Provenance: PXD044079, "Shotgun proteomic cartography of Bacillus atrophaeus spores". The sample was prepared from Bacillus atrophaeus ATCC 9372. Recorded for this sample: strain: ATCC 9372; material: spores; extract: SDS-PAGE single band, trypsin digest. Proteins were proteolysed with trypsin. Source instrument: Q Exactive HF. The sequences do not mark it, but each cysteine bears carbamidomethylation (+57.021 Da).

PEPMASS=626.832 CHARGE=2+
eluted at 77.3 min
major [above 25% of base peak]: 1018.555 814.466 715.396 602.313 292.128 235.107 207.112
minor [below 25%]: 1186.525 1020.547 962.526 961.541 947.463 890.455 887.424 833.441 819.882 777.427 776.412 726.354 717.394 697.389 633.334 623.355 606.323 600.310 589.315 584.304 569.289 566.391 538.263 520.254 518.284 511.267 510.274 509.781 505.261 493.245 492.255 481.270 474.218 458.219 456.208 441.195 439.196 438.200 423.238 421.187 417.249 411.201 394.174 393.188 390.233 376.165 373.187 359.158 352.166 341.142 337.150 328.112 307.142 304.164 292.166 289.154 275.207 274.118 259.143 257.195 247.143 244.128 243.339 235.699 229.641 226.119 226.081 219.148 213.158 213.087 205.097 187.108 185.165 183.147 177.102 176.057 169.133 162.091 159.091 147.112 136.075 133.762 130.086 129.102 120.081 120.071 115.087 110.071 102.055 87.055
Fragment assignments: 147.112: y1 | 275.207: y2 | 390.233: y3 | 505.261: y4 | 602.313: y5 | 715.396: y6 | 814.466: y7 | 961.541: y8 | 481.270: y8++ | 1018.555: y9 | 509.781: y9++ | 235.107: b2 | 292.128: b3 | 439.196: b4 | 538.263: b5 | 129.102: y1-H2O | 130.086: y1-NH3 | 257.195: y2-H2O | 584.304: y5-H2O | 697.389: y6-H2O | 274.118: b3-H2O | 421.187: b4-H2O | 520.254: b5-H2O | 633.334: b6-H2O | 207.112: a2 | 411.201: a4 | 177.102: int FG-CO | 185.165: int VI-CO | 205.097: int FG | 213.087: int PD | 213.158: int VI | 219.148: int FV-CO | 244.128: int DK | 247.143: int FV | 304.164: int GFV | 328.112: int PDD | 352.166: int FGF | 359.158: int DDK | 417.249: int GFVI | 441.195: int IPDD | 456.208: int PDDK | 120.081: imm(F)
Leading candidate: SFGFVIPDDKK (almost certain, 99%)
Mods: none
Monoisotopic mass: 1251.6499 Da
Explained intensity: 85%
Bonds covered: 9 of 10
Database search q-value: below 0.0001
Protein: Ribonuclease R (rnr, A0ABM5M0Y5)
Protein positions: 149-159
Taxon: Bacillus atrophaeus
Stretches of unproven order: S1-F2